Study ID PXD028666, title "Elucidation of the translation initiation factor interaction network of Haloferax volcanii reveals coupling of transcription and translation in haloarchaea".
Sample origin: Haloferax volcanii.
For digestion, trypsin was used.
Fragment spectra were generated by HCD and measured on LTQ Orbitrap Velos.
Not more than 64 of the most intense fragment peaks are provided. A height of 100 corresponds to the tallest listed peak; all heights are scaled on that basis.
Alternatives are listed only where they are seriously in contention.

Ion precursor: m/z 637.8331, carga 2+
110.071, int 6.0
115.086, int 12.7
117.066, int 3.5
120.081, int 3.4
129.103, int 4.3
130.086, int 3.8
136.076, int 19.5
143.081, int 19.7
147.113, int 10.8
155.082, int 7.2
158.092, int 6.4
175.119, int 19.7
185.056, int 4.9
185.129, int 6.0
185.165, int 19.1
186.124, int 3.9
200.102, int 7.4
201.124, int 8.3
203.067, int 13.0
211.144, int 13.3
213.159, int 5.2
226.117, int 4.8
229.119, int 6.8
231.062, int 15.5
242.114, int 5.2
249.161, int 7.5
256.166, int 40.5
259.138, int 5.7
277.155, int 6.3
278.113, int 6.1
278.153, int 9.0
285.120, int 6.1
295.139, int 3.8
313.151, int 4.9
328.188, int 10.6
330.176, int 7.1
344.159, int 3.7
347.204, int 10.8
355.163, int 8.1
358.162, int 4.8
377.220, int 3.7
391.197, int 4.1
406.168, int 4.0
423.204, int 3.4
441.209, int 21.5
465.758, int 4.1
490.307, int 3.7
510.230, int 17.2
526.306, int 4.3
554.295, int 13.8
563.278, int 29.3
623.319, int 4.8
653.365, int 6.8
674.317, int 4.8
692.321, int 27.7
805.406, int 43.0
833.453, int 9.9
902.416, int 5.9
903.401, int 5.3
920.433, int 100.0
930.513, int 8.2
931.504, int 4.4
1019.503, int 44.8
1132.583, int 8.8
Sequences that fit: {"AALVDLESEATR": "very high, 99%"}
Elemental formula: C53H91N15O21 | Calculated mass: 1273.6514 Da | Precursor error: +0.2 ppm | Share of listed intensity explained: 60% | Bond coverage: 8 of 11 | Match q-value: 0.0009 | From protein: DUF3209 family protein (GOC85_11635, A0A8T5C829) | Protein positions: 62-73 | Organism: Haloferax volcanii | Observed mass: 1273.652 Da | Stretches of unproven order: S8-E9, A10-T11
Explained peaks: 920.433 = y8; 1019.503 = y9; 805.406 = y7; 256.166 = b3; 563.278 = y5; 692.321 = y6; 143.081 = b2; 175.119 = y1; 185.165 = int LV-CO; 115.086 = a2; 347.204 = y3; 328.188 = int LVD; 1132.583 = y10; 201.124 = int DL-CO; 330.176 = y3-NH3; 229.119 = int DL; 158.092 = y1-NH3; 185.129 = int AL; 902.416 = y8-H2O; 259.138 = y2-NH3; 903.401 = y8-NH3; 213.159 = int LV; 358.162 = int DLE; 674.317 = y6-H2O